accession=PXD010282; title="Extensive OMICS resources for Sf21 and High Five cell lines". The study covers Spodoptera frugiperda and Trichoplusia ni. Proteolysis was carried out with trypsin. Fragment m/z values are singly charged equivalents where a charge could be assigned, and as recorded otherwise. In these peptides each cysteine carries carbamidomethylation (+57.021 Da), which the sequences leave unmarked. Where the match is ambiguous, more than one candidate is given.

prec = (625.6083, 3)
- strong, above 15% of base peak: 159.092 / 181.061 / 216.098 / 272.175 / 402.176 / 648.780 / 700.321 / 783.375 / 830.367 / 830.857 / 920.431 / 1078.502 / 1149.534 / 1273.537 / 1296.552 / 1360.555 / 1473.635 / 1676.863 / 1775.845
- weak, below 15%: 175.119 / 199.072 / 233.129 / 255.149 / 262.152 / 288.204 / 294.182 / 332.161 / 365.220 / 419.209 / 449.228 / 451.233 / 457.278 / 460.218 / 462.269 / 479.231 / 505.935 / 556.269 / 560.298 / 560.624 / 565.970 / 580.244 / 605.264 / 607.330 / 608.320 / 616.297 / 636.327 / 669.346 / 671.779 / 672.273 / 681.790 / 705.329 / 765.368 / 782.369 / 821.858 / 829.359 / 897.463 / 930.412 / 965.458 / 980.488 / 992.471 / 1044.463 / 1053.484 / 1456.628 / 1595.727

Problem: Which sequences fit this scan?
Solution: SQWISNDNTEGSHM[Oxidation]PR
How sure: very strong

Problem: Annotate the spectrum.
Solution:
immonium W 159.092
y1 175.119
b2-NH3 199.072
b2 216.098
y2-NH3 255.149
y2 272.175
b3 402.176
y3 419.209
y4 556.269
y10++ 580.244
y6-CH4SO 636.327
y12-H2O++ 671.779
y12-NH3++ 672.273
y6 700.321
y7-CH4SO 765.368
y14-NH3++ 821.858
y7 829.359
y14++ 830.367
y8 930.412
y9 1044.463
y11 1273.537
y12-CH4SO 1296.552
y12 1360.555
b13 1456.628
y13 1473.635
y14-CH4SO 1595.727

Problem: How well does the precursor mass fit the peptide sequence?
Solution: The calculated m/z is 625.6077, so the error is +0.9 ppm.

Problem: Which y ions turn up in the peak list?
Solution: y1, y2, y3, y4, y6, y7, y8, y9, y10, y11, y12, y13 and y14.